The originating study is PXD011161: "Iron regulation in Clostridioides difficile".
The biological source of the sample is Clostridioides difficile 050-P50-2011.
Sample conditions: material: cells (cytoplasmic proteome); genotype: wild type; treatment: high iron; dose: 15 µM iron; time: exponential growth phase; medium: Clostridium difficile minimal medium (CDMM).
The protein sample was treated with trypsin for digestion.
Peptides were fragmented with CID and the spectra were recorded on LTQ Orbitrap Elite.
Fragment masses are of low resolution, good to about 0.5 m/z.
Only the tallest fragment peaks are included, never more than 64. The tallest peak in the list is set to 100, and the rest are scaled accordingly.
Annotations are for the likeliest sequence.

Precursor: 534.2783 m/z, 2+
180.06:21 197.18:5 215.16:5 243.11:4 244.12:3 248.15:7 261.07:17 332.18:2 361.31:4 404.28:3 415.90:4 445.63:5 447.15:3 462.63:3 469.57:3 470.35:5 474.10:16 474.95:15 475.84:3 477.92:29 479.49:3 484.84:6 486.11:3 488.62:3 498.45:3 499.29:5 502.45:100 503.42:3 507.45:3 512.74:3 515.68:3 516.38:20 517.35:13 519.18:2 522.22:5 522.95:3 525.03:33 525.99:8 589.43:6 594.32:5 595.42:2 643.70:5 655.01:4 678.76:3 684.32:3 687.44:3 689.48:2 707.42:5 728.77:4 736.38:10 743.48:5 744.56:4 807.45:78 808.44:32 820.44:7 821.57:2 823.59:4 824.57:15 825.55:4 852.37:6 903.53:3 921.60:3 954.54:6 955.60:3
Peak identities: 248.15 [y2], 361.31 [y3], 474.10 [y4], 589.43 [y5], 736.38 [y6], 807.45 [y7], 954.54 [y8], 477.92 [y8^2], 261.07 [b2], 332.18 [b3], 594.32 [b5], 707.42 [b6], 820.44 [b7], 921.60 [b8], 243.11 [b2-H2O], 903.53 [b8-H2O], 525.03 [precursor-H2O^2], 595.42 [b5+i], 808.44 [y7+i], 821.57 [b7+i], 955.60 [y8+i]
Candidate sequences:
- LM(+15.99)AM(+15.99)DLLTK [0.99]
Mods: oxidation on M2 and oxidation on M4; Calculated monoisotopic mass: 1066.5403 Da; Intensity explained: 46%; Backbone bonds with an ion: 8 of 8; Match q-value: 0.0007